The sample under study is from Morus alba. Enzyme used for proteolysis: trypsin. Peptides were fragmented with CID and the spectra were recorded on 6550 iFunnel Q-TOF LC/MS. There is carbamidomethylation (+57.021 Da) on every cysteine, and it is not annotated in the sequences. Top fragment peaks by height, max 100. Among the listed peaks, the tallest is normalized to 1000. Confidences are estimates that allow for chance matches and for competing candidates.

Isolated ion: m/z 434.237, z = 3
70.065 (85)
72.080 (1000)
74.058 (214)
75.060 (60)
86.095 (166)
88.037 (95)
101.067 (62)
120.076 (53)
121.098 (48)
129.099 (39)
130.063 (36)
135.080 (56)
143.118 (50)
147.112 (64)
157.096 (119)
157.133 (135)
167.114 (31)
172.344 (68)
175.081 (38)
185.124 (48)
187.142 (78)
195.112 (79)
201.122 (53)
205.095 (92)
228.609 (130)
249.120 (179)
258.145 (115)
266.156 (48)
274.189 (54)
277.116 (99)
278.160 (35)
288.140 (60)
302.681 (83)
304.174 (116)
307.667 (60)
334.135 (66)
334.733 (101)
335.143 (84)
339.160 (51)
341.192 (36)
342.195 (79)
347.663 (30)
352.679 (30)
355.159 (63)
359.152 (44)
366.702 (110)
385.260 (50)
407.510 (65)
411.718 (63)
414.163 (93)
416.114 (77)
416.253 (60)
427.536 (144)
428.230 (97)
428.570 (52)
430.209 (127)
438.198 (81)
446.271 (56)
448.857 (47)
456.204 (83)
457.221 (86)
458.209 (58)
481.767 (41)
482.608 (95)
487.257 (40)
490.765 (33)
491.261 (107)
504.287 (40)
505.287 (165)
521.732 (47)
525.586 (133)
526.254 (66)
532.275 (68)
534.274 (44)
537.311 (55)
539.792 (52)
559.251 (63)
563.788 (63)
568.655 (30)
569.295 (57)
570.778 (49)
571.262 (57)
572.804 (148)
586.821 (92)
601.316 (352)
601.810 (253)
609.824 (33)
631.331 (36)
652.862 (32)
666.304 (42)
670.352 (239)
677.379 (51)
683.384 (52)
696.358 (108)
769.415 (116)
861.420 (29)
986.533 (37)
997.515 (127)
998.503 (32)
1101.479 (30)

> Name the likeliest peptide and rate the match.
VGFEVVTLDGHK
Confidence: high, 99%
Close rivals: n/a

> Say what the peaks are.
72.080 imm(V), 86.095 imm(L/I), 147.112 y1, 157.096 b2, 341.192 y3, 428.230 p-H2O+++, 490.765 y9-NH3++, 532.275 b5, 563.788 y10-H2O++, 569.295 y5, 572.804 y10++, 601.316 y11++, 670.352 y6, 769.415 y7, 997.515 y9

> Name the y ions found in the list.
y1, y3, y5, y6, y7, y9, y10 and y11.

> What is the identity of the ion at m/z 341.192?
m/z 341.192, ion y3, the last 3 residues (GHK), charge 1+.